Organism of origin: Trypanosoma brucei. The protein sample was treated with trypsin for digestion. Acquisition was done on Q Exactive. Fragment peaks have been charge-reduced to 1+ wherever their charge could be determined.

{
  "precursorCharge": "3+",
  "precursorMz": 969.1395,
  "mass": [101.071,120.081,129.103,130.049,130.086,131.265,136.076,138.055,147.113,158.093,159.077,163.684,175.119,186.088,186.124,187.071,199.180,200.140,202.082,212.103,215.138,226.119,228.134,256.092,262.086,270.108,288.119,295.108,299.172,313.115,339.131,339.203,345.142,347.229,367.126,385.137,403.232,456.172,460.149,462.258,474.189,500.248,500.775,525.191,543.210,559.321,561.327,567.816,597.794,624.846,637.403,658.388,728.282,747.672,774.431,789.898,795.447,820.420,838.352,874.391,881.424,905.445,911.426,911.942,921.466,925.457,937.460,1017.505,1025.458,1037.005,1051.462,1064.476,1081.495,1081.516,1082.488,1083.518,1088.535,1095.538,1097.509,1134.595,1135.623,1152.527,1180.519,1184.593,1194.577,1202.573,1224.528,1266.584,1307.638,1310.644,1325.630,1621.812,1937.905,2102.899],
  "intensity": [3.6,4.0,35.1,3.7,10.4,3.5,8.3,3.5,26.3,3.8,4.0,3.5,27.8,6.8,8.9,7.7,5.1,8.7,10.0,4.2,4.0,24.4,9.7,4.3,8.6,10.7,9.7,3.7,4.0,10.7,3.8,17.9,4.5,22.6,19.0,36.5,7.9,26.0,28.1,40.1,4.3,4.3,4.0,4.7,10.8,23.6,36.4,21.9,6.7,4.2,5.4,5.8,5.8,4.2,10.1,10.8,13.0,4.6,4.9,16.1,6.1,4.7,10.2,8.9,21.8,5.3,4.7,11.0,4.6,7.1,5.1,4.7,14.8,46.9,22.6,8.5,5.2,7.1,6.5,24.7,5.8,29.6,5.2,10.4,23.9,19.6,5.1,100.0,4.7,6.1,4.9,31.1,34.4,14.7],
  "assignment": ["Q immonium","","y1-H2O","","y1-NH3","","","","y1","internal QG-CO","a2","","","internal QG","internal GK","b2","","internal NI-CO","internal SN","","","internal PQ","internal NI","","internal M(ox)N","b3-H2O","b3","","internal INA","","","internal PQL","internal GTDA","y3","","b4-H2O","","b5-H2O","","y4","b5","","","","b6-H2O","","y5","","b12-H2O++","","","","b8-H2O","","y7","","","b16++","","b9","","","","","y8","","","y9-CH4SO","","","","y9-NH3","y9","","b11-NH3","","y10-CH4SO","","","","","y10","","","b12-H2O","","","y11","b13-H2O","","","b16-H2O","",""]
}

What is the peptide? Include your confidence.
- EGTDASQGKPQLISNINAC(cam)M(ox)NVVDTVK: 99%

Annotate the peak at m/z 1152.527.
m/z 1152.527, ion y10, the last 10 residues (ACMNVVDTVK), charge 1+.